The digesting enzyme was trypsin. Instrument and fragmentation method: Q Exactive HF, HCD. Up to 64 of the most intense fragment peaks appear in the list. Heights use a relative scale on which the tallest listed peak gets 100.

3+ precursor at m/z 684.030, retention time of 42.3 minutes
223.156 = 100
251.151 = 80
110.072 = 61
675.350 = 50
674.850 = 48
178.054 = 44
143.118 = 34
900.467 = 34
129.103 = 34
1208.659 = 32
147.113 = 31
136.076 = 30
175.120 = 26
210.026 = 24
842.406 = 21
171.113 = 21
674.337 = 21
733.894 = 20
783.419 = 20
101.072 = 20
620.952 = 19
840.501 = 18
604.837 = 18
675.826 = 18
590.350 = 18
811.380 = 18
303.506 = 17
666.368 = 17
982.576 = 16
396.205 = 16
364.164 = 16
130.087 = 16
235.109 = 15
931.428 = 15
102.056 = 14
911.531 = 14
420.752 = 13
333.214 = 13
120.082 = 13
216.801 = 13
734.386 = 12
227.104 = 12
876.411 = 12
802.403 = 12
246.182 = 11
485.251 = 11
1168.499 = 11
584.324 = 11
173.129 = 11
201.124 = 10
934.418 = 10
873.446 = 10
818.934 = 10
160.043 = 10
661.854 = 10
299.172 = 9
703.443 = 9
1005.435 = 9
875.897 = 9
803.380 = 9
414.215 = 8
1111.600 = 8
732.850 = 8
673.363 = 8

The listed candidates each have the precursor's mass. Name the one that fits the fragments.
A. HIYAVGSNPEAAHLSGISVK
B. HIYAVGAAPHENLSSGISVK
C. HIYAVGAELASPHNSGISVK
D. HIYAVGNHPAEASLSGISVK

Result: A, HIYAVGSNPEAAHLSGISVK. How many b and y ions match? 23 for A, 12 for B, 12 for C and 14 for D.

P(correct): 99%
What each peak is:
imm. E 102.056
imm. H 110.072
y1-H2O 129.103
y1-NH3 130.087
imm. Y 136.076
int AV-CO 143.118
y1 147.113
int AV 171.113
int LS-CO 173.129
int LS 201.124
a2 223.156
int PE 227.104
int YA 235.109
y2 246.182
b2 251.151
y3 333.214
b3-H2O 396.205
b3 414.215
y8 2+ 420.752
b4 485.251
b5 584.324
y6 590.350
y12 2+ 604.837
y13 2+ 661.854
b13 2+ 674.337
y7 703.443
y15 2+ 733.894
y16 2+ 783.419
y17 2+ 818.934
y8 840.501
b8 842.406
y18 2+ 900.467
y9 911.531
y10 982.576
y11 1111.600
y12 1208.659